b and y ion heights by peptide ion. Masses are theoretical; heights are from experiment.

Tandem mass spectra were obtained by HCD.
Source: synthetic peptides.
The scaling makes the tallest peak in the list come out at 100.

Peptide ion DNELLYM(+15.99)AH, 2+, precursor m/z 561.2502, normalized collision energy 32
(156.08, 63) "y1"
(227.11, 47) "y2"
(230.08, 100) "b2"
(325.65, 4) "y5^2"
(359.12, 94) "b3"
(374.15, 34) "y3"
(382.19, 1) "y6^2"
(472.20, 18) "b4"
(537.21, 90) "y4"
(585.29, 2) "b5"
(650.30, 87) "y5"
(763.38, 38) "y6"
(892.42, 12) "y7"

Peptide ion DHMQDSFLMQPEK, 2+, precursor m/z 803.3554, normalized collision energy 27
(147.11, 9) "y1"
(253.09, 100) "b2"
(276.16, 1) "y2"
(373.21, 91) "y3"
(384.13, 43) "b3"
(501.27, 12) "y4"
(512.19, 19) "b4"
(627.22, 16) "b5"
(632.31, 12) "y5"
(714.25, 5) "b6"
(745.39, 10) "y6"
(745.84, 28) "y12^2"
(861.32, 11) "b7"
(892.46, 7) "y7"
(974.40, 24) "b8"
(979.49, 19) "y8"
(1094.52, 30) "y9"
(1105.44, 20) "b9"
(1222.58, 33) "y10"
(1233.50, 39) "b10"
(1353.62, 45) "y11"
(1459.60, 3) "b12"

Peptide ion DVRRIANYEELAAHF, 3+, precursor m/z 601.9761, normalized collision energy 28
(166.09, 6) "y1"
(264.16, 1) "b4^2"
(303.15, 18) "y2"
(374.18, 3) "y3"
(413.24, 1) "b7^2"
(445.22, 2) "y4"
(558.30, 2) "y5"
(559.29, 3) "b9^2"
(623.81, 8) "b10^2"
(680.35, 9) "b11^2"
(687.35, 2) "y6"
(715.87, 28) "b12^2"
(751.39, 100) "b13^2"
(816.39, 1) "y7"
(819.92, 4) "b14^2"

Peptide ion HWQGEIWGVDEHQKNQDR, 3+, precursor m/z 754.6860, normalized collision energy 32
(175.12, 45) "y1"
(290.15, 2) "y2"
(324.15, 100) "b2"
(418.20, 4) "y3"
(452.20, 10) "b3"
(463.23, 28) "y7^2"
(527.75, 37) "y8^2"
(532.25, 24) "y4"
(585.27, 10) "y9^2"
(634.80, 8) "y10^2"
(638.27, 14) "b5"
(660.34, 38) "y5"
(663.31, 29) "y11^2"
(737.83, 8) "b12^2"
(751.35, 20) "b6"
(756.35, 38) "y12^2"
(788.40, 35) "y6"
(801.86, 12) "b13^2"
(812.89, 19) "y13^2"
(865.91, 4) "b14^2"
(877.42, 5) "y14^2"
(905.93, 55) "y15^2"
(925.46, 22) "y7"
(969.96, 66) "y16^2"
(994.45, 10) "b8"
(1054.50, 25) "y8"
(1063.00, 49) "y17^2"
(1093.52, 5) "b9"
(1169.53, 21) "y9"
(1325.62, 19) "y11"

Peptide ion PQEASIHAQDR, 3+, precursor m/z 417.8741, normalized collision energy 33
(175.12, 54) "y1"
(226.12, 22) "b2"
(313.65, 69) "y5^2"
(355.16, 10) "b3"
(370.20, 9) "y6^2"
(382.19, 18) "b7^2"
(413.71, 16) "y7^2"
(418.20, 81) "y3"
(426.20, 11) "b4"
(449.23, 24) "y8^2"
(489.24, 100) "y4"
(513.75, 23) "y9^2"
(626.30, 75) "y5"
(739.38, 16) "y6"
(826.42, 16) "y7"
(897.45, 12) "y8"

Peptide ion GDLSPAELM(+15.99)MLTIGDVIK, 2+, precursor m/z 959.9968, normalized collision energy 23
(147.11, 3) "y1"
(260.20, 3) "y2"
(286.14, 4) "b3"
(359.27, 2) "y3"
(373.17, 16) "b4"
(470.22, 1) "b5"
(474.29, 5) "y4"
(531.31, 17) "y5"
(541.26, 4) "b6"
(644.40, 5) "y6"
(670.30, 8) "b7"
(745.45, 12) "y7"
(773.91, 100) "y14^2"
(783.39, 7) "b8"
(817.43, 21) "y15^2"
(858.53, 5) "y8"
(873.97, 5) "y16^2"
(930.42, 4) "b9"
(989.57, 7) "y9"
(1061.46, 3) "b10"
(1136.61, 10) "y10"
(1174.55, 5) "b11"
(1249.69, 11) "y11"
(1275.60, 3) "b12"
(1378.73, 4) "y12"
(1388.68, 3) "b13"
(1445.70, 1) "b14"
(1449.77, 1) "y13"
(1546.82, 12) "y14"
(1560.73, 1) "b15"
(1633.85, 1) "y15"

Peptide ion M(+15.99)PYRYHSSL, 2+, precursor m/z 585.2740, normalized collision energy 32
(110.07, 44) "immonium H"
(132.10, 30) "y1"
(219.13, 49) "y2"
(245.10, 11) "b2"
(306.17, 23) "y3"
(364.17, 45) "b5^2"
(432.69, 91) "b6^2"
(443.22, 20) "y4"
(476.21, 100) "b7^2"
(511.76, 49) "y8^2"
(519.73, 42) "b8^2"
(564.26, 37) "b4"
(727.32, 33) "b5"
(762.39, 37) "y6"
(864.38, 84) "b6"
(925.45, 62) "y7"
(951.41, 11) "b7"
(1022.51, 92) "y8"

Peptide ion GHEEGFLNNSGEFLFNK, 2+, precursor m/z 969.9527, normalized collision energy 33
(147.11, 12) "y1"
(195.09, 100) "b2"
(261.16, 45) "y2"
(324.13, 54) "b3"
(408.22, 42) "y3"
(453.17, 25) "b4"
(510.19, 15) "b5"
(521.31, 20) "y4"
(543.24, 1) "b10^2"
(636.27, 2) "b12^2"
(657.26, 31) "b6"
(668.38, 19) "y5"
(709.80, 3) "b13^2"
(766.34, 1) "b14^2"
(770.35, 18) "b7"
(797.42, 3) "y6"
(854.44, 10) "y7"
(884.39, 8) "b8"
(941.47, 13) "y8"
(998.43, 5) "b9"
(1055.52, 11) "y9"
(1085.46, 4) "b10"
(1142.49, 3) "b11"
(1169.56, 18) "y10"
(1271.53, 11) "b12"
(1282.64, 14) "y11"
(1418.60, 11) "b13"
(1429.71, 5) "y12"
(1486.73, 13) "y13"
(1531.68, 8) "b14"
(1615.78, 8) "y14"
(1678.75, 4) "b15"
(1744.82, 8) "y15"